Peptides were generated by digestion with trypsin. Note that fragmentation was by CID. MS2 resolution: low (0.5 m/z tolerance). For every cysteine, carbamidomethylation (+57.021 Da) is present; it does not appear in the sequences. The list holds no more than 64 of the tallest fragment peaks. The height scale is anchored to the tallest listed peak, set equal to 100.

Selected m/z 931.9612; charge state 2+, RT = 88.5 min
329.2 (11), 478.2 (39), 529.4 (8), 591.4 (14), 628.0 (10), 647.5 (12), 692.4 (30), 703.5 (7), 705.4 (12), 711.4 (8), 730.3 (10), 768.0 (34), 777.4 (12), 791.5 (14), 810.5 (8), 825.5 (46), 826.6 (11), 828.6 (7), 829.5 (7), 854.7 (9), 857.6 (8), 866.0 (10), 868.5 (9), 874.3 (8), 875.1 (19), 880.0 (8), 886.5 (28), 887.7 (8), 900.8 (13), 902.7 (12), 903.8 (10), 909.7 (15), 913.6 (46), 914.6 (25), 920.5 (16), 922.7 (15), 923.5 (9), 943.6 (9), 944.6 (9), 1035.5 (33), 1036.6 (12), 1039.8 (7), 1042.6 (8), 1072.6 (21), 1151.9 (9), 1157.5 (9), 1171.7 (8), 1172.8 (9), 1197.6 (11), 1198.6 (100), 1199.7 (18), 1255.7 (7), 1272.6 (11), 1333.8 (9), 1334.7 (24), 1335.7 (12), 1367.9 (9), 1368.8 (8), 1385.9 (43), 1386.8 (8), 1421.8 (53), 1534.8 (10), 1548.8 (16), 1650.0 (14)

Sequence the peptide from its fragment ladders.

The neutral mass calculated from the precursor m/z 931.9612 and charge 2+ is 1861.908 Da.

Take water plus a proton (19.018) as the start and read the y series from the C-terminus:
y? 478.2: +459.2 = residues not identified by this step
y? 591.4: +113.2 = L/I
y? 692.4: +101.0 = T
y? 791.5: +99.1 = V
y? 920.5: +129.0 = E
y? 1035.5: +115.0 = D
y? 1198.6: +163.1 = Y
y? 1334.7: +136.1 = residues not identified by this step
y? 1421.8: +87.1 = S
y? 1534.8: +113.0 = L/I
y? 1650.0: +115.2 = D
Mass difference, last y ion to MH+: 212.9 = a gap that may be G + R, or N + V (this step gives no order)

Reading the b ions from the N-terminus, with a proton (1.007) as the start:
b? 329.2: +328.2 = residues not identified by this step
b? 529.4: +200.2 = a gap that may be A + E, or L/I + S, or T + V (this step gives no order)
b? 828.6: +299.2 = a gap that may be L/I + W (this step gives no order)
b? 943.6: +115.0 = D
b? 1072.6: +129.0 = E
b? 1171.7: +99.1 = V
b? 1272.6: +100.9 = T
b? 1385.9: +113.3 = L/I
b? 1548.8: +162.9 = Y
What remains between the final b ion and the whole peptide (MH+, less water)? 296.1 = residues not identified by this step

Result: <gap 212.9>DLS<gap 136.1>YDEVTLY<gap 296.1>, incomplete where a mass is shown. Leu and Ile weigh the same, so both are written L.

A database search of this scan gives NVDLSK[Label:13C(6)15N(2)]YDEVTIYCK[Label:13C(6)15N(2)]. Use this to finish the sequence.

212.9: NV, 213.111 by calculation
136.1: K[Label:13C(6)15N(2)], 136.109 by calculation
296.1: C[Carbamidomethyl]K[Label:13C(6)15N(2)], 296.140 by calculation
Whole peptide: calculated 1861.910 Da, measured 1861.908.

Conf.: 99%
Ions assigned:
y3: 478.2
y4: 591.4
y5: 692.4
y6: 791.5
y7: 920.5
y8: 1035.5
y9: 1198.6
y10: 1334.7
y11: 1421.8
y11 2+: 711.4
y12: 1534.8
y12 2+: 768.0
y13: 1650.0
y13 2+: 825.5
y14 2+: 875.1
b3: 329.2
b5: 529.4
b7: 828.6
b8: 943.6
b9: 1072.6
b10: 1171.7
b11: 1272.6
b12: 1385.9
b13: 1548.8
b6-H2O: 647.5
b7-H2O: 810.5
b11-NH3: 1255.7
b12-H2O: 1367.9
y8 iso1: 1036.6
y9 iso1: 1199.7
y10 iso1: 1335.7
b12-H2O iso1: 1368.8
b12 iso1: 1386.8